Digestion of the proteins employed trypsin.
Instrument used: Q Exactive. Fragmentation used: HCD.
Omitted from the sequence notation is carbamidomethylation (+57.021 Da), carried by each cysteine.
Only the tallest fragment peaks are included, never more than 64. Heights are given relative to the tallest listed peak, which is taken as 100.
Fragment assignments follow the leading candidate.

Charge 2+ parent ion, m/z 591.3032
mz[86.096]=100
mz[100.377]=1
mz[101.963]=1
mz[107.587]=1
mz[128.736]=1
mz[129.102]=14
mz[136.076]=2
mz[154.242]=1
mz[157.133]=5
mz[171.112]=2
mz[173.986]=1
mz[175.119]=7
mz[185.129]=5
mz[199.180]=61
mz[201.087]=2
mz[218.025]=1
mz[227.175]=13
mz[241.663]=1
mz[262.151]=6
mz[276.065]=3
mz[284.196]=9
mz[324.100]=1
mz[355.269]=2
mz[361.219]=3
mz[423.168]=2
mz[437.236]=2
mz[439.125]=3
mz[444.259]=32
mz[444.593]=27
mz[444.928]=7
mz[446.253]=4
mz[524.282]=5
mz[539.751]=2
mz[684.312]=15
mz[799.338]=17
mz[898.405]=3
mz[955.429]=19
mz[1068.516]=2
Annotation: 175.119 -> y1 | 262.151 -> y2 | 361.219 -> y3 | 524.282 -> y4 | 684.312 -> y5 | 799.338 -> y6 | 898.405 -> y7 | 955.429 -> y8 | 1068.516 -> y9 | 227.175 -> b2 | 284.196 -> b3 | 199.180 -> a2 | 171.112 -> LG internal | 276.065 -> DC internal | 324.100 -> CY internal | 423.168 -> CYV internal | 439.125 -> DCY internal | 86.096 -> Imm-L/I | 136.076 -> Imm-Y
First choice: LLGVDCYVSR, probability 0.99
Modifications: only the fixed ones; Matched intensity: 71%; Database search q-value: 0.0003; Observed mass: 1180.592 Da; Order not fixed by the main ion series: none